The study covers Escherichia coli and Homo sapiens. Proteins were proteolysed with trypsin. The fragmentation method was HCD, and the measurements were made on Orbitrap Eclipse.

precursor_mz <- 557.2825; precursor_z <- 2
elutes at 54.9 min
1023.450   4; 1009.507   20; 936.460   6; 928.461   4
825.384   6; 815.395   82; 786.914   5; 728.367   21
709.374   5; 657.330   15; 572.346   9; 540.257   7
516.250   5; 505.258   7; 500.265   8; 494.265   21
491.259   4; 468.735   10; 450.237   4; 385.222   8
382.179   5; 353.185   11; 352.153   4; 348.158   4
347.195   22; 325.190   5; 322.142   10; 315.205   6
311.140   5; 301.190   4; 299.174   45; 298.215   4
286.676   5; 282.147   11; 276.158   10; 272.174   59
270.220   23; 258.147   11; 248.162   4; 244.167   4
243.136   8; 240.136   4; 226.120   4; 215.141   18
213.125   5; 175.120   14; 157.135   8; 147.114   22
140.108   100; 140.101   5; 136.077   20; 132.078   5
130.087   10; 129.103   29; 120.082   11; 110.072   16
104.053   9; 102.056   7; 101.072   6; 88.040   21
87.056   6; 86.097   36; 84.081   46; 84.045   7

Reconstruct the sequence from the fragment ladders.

From precursor m/z 557.2825 and charge 2+, the neutral mass comes to 1112.550 Da.

Series: y; read from: C-terminus; start: water plus a proton (19.018):
y1 147.114: +128.096 = K
y2 276.158: +129.044 = E
y3 347.195: +71.037 = A
y4 494.265: +147.070 = F
y5 657.330: +163.065 = Y
y6 728.367: +71.037 = A
y7 815.395: +87.028 = S
From the final y ion to the whole peptide (MH+): 298.16 = an unread stretch

The steps fix [298.16 Da]SAYFAEK, where a mass stands for residues that they leave open.

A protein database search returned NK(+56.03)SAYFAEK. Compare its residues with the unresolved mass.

298.16 = NK(+56.03) (calculated 298.164)
Calculated mass 1112.550 Da; observed 1112.550 Da.

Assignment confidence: probable
Identified fragments: 147.114: y(1) +K, 276.158: y(2) +E, 347.195: y(3) +A, 494.265: y(4) +F, 657.330: y(5) +Y, 728.367: y(6) +A, 815.395: y(7) +S, 500.265: y(8)++ +K(+56.03), 299.174: b(2) +NK(+56.03), 129.103: y(1)-H2O, 130.087: y(1)-NH3, 258.147: y(2)-H2O, 491.259: y(8)-H2O++, 282.147: b(2)-NH3, 87.056: a(1), 322.142: int. SAY, 348.158: int. FAE, 382.179: int. AYF, 84.045: imm. E-H2O, 84.081: imm. K-NH3, 102.056: imm. E, 120.082: imm. F, 136.077: imm. Y